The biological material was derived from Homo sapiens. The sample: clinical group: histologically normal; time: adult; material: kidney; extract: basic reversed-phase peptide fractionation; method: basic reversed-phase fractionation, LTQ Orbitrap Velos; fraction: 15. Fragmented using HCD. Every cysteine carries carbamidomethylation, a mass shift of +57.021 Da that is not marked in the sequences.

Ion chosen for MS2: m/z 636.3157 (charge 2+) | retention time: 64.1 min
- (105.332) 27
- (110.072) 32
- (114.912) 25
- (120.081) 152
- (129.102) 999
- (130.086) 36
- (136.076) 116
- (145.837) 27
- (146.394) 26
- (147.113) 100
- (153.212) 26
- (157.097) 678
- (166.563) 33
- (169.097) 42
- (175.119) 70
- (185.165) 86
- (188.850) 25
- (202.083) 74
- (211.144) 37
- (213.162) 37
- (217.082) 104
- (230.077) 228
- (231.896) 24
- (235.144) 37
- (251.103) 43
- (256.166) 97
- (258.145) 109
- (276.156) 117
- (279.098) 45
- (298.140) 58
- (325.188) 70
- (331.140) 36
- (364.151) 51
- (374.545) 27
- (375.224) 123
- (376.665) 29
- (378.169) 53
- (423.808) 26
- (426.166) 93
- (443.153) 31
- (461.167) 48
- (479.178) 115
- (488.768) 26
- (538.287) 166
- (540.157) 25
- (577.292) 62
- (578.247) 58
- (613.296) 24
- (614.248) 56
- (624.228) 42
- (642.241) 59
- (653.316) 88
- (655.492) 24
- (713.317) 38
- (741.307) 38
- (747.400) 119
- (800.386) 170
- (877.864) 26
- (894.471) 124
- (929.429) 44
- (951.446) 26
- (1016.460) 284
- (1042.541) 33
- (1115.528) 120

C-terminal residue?
K (lysine).

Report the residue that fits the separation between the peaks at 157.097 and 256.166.
A gap of 99.069 fits valine (V), residue mass 99.068.

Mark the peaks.
Imm-F at 120.081; a1 at 129.102; y1-NH3 at 130.086; Imm-Y at 136.076; y1 at 147.113; b1 at 157.097; SE internal at 217.082; DY-CO internal at 251.103; b2 at 256.166; y2-H2O at 258.145; y2 at 276.156; DY internal at 279.098; b3-H2O at 325.188; SEF internal at 364.151; y3 at 375.224; DYV internal at 378.169; FDY internal at 426.166; SEFD internal at 479.178; y4 at 538.287; y5 at 653.316; y6 at 800.386; y7 at 929.429; y8 at 1016.460; y9 at 1115.528

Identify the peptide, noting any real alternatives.
(+43.01)-IVSEFDYVEK (confidence 0.99)